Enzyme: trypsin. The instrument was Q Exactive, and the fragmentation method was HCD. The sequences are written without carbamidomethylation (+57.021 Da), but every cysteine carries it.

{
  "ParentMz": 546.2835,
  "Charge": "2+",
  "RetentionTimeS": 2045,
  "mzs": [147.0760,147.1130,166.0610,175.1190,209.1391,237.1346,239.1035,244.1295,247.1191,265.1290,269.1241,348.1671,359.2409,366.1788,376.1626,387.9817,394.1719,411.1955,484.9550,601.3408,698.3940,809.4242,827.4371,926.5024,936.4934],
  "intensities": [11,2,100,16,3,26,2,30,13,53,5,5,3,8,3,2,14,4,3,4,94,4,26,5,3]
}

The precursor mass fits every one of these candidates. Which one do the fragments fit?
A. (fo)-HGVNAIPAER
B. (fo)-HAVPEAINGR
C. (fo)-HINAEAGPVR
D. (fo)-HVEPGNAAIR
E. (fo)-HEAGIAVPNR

(fo)-HVEPGNAAIR, listed as D.

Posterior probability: 85%
Assignments: b1 at 166.0610 | y1 at 175.1190 | a2 at 237.1346 | b2-18 at 247.1191 | b2 at 265.1290 | PGN internal at 269.1241 | y3 at 359.2409 | a3 at 366.1788 | b3-18 at 376.1626 | b3 at 394.1719 | PGNAA internal at 411.1955 | y6 at 601.3408 | y7 at 698.3940 | y8-18 at 809.4242 | y8 at 827.4371 | y9 at 926.5024